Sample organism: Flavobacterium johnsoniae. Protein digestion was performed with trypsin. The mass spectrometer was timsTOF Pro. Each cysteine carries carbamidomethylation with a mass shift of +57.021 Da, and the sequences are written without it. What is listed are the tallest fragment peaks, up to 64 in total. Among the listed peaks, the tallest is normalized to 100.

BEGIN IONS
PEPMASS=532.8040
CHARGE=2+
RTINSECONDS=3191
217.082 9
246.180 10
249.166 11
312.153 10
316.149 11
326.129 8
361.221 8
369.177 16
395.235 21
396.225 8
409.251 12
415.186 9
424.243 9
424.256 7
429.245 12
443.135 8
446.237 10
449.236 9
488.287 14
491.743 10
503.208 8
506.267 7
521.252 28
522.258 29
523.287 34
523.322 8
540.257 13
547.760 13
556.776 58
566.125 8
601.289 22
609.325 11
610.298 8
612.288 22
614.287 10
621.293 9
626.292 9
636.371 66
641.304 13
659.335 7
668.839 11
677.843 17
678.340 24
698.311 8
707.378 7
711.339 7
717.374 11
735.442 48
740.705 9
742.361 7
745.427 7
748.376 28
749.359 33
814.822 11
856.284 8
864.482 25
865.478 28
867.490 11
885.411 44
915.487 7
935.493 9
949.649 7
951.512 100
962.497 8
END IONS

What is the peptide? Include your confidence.
LSEVIQFTK
How sure: 99%

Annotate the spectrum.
{"523.287": "y(4)+", "636.371": "y(5)+", "735.442": "y(6)+", "864.482": "y(7)+", "951.512": "y(8)+", "312.153": "b(3)-H2O+", "316.149": "internal SEV", "488.287": "internal VIQF", "865.478": "y(7)+ iso1"}